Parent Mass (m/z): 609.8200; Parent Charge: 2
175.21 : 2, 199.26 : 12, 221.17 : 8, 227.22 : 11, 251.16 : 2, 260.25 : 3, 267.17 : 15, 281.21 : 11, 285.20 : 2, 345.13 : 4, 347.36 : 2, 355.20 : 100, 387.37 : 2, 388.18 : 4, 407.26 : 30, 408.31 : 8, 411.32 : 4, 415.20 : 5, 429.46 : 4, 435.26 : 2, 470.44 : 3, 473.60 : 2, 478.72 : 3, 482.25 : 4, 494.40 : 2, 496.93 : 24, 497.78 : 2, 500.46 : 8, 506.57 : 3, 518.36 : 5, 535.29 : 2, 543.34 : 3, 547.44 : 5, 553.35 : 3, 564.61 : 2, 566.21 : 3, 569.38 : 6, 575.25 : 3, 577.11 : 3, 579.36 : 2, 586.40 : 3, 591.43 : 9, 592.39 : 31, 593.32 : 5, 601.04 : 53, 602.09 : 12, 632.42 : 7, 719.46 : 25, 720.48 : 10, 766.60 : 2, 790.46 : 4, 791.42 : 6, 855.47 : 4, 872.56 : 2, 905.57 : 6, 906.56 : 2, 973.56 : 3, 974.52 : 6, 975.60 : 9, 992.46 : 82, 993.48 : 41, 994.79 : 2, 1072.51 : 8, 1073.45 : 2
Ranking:
#1 IISDASNNGSIK: confident
Modified residues: none
Monoisotopic mass: 1217.6252 Da
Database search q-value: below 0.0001
Observed mass: 1217.625 Da
Stretches of unproven order: N8-G9
Annotated peaks: 199.26 [a2] | 227.22 [b2] | 260.25 [y2] | 347.36 [y3] | 411.32 [b4-18] | 429.46 [b4] | 482.25 [b5-18] | 496.93 [y10^2+] | 518.36 [y5] | 569.38 [b6-18] | 601.04 [p-18^2+] | 632.42 [y6] | 719.46 [y7] | 720.48 [y7 isotope] | 790.46 [y8] | 855.47 [b9-17] | 872.56 [b9] | 905.57 [y9] | 906.56 [y9 isotope] | 974.52 [y10-18] | 975.60 [y10-17] | 992.46 [y10] | 993.48 [y10 isotope] | 1072.51 [b11] | 1073.45 [b11 isotope]

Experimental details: Species listed for the study: Bathymodiolus thermophilus and Bathymodiolus azoricus. Conditions of this sample: material: gill tissue. The proteins had been digested by trypsin. Fragment tolerance: 0.5 m/z.